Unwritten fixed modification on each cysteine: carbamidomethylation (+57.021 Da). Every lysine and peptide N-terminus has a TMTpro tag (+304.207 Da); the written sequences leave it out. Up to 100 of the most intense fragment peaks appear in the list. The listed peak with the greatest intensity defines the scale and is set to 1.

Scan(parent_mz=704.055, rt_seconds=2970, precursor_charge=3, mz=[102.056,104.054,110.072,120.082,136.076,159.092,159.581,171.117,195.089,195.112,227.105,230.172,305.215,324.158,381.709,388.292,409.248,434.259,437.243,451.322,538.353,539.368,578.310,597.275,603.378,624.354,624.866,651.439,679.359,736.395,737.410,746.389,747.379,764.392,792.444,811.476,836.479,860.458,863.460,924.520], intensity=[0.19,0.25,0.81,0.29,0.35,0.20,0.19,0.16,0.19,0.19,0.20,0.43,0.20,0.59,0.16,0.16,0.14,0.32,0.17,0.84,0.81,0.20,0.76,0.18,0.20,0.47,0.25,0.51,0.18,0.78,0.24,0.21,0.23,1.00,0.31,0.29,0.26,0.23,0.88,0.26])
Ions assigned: y1 = 451.32, y2 = 538.35, y3 = 651.44, y4 = 811.48, y8++ = 624.35, b1 = 434.26, b3 = 578.31, b4 = 764.39, b5 = 863.46, a4 = 736.40, PP internal = 195.11, PE internal = 227.11, PPE internal = 324.16, PPEL internal = 437.24, PPELC internal = 597.28, imm E = 102.06, imm W = 159.09, whole tag = 305.22
Likeliest peptide: EGSWVPPELCLSK
Probability: 99%
PTMs: only the fixed ones | Calculated monoisotopic mass: 2109.1426 Da | Cleavages seen: 8 of 12 | Precursor neutral mass: 2109.143 Da | Order not fixed by the main ion series: G2-S3, P6-L9

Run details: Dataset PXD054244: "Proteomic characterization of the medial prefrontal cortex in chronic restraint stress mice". organism=Mus musculus. Experimental condition: material: medial prefrontal cortex. Digestion of the proteins employed trypsin. Which instrument? Orbitrap Fusion Lumos.